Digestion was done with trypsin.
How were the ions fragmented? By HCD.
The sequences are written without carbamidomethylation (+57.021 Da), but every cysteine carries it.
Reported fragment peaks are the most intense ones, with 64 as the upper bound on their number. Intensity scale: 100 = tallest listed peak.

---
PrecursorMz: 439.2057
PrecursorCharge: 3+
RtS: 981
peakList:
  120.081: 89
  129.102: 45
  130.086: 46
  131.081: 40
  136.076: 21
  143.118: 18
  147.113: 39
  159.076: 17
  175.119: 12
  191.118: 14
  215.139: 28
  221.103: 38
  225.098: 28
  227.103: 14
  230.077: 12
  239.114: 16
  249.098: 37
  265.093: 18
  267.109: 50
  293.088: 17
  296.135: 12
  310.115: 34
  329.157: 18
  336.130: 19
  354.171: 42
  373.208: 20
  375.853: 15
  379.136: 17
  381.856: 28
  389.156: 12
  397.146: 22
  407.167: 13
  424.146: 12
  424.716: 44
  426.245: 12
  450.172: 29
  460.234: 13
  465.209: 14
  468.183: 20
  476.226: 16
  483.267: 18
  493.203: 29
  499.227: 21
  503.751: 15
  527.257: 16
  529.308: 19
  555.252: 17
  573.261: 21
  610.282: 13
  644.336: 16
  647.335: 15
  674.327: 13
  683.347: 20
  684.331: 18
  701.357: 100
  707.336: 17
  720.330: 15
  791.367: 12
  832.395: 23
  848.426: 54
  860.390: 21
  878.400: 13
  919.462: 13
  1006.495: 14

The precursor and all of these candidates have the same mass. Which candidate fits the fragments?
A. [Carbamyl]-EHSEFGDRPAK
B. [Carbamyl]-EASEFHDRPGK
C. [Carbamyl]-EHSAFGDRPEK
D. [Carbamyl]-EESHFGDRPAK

It's C: [Carbamyl]-EHSAFGDRPEK. Matched b and y ions per candidate: 7 for A, 1 for B, 14 for C and 1 for D.

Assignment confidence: near certain
Interpreted peaks: [(120.081, "imm. F"), (129.102, "y1-H2O"), (130.086, "y1-NH3"), (131.081, "SA-CO internal"), (147.113, "y1"), (159.076, "SA internal"), (225.098, "HS internal"), (227.103, "PE internal"), (296.135, "HSA internal"), (310.115, "b2"), (329.157, "GDR internal"), (373.208, "y3"), (379.136, "b3-H2O"), (381.856, "y10+++"), (397.146, "b3"), (424.716, "y7++"), (450.172, "b4-H2O"), (460.234, "y8++"), (468.183, "b4"), (476.226, "FGDR internal"), (503.751, "y9++"), (529.308, "y4"), (644.336, "y5"), (683.347, "y6-H2O"), (684.331, "y6-NH3"), (701.357, "y6"), (848.426, "y7"), (919.462, "y8"), (1006.495, "y9")]